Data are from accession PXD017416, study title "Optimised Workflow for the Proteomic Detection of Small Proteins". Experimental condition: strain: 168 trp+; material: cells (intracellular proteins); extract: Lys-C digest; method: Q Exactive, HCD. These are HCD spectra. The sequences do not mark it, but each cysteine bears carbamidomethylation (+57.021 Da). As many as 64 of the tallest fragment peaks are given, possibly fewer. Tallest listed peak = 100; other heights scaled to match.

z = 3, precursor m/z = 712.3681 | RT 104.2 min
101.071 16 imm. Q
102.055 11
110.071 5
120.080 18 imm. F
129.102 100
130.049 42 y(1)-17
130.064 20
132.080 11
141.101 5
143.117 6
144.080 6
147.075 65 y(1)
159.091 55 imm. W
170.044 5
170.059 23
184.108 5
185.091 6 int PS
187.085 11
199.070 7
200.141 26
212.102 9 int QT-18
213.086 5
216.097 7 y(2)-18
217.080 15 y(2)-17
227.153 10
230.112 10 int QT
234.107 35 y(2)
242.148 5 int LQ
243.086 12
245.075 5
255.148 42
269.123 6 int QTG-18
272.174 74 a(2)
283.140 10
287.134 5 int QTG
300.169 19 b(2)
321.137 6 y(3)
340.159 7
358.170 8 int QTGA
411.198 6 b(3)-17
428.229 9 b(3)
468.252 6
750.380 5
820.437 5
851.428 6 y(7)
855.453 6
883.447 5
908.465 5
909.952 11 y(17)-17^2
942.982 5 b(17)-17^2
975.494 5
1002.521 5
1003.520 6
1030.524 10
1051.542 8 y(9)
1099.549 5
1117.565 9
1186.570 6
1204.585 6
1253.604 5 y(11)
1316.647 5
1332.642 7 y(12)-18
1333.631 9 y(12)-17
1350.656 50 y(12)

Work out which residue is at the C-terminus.
Q (glutamine).

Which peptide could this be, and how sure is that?
WLQTGAKPSDTVRNLFSSQ (99%)

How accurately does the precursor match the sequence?
The calculated m/z equals 712.3675; accordingly, the error equals +0.8 ppm.

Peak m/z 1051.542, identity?
The identity of the m/z 1051.542 peak is y(9): the last 9 residues (TVRNLFSSQ), charge 1+.